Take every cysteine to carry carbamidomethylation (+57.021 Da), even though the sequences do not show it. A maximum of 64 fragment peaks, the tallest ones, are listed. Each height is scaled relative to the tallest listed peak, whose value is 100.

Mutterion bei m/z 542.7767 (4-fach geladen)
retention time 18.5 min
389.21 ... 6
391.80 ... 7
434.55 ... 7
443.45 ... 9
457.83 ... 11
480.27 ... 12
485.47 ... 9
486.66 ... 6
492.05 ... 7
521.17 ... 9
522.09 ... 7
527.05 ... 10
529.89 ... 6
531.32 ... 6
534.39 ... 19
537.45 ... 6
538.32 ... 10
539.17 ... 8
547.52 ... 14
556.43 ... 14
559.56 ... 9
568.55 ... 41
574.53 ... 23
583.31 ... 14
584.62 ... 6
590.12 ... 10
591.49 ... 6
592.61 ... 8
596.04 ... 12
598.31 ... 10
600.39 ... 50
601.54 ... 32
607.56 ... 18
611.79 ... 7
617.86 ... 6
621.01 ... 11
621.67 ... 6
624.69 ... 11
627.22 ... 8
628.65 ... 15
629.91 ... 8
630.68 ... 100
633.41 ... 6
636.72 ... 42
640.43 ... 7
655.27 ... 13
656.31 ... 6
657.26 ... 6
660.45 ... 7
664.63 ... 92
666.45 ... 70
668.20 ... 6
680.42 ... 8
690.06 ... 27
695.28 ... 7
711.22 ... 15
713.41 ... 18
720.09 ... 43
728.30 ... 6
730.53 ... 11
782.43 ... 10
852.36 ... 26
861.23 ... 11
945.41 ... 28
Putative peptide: KLNEDLQSEEDKVNHLEK - near certain
Modifications: none; Chemical formula: C91H150N26O35; Monoisotopic mass: 2167.0757 Da; Mass error: +0.9 ppm; Bonds covered: 8 of 17; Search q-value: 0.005; Protein: Myosin-3 (myo-3, P12844); Position in protein: 1018-1035; Organism: Caenorhabditis elegans
Labelled peaks: 389.21 [y3]; 640.43 [y5]; 556.43 [y9++]; 621.01 [y10++]; 664.63 [y11++]; 443.45 [y11+++]; 728.30 [y12++]; 485.47 [b4]; 600.39 [b5]; 713.41 [b6]; 583.31 [b5-NH3]; 695.28 [b6-H2O]; 538.32 [precursor-H2O++++]

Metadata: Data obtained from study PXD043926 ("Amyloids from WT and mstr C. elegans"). The analysed material came from Caenorhabditis elegans. Experimental condition: strain: N2; genotype: wild type; material: whole worms; time: young adult; extract: amyloid enrichment (water-recovered, NaCl-precipitated insoluble fraction). enzyme=trypsin. Note that the data were acquired on Orbitrap Fusion Lumos with HCD fragmentation. MS2 resolution: low (0.5 m/z tolerance).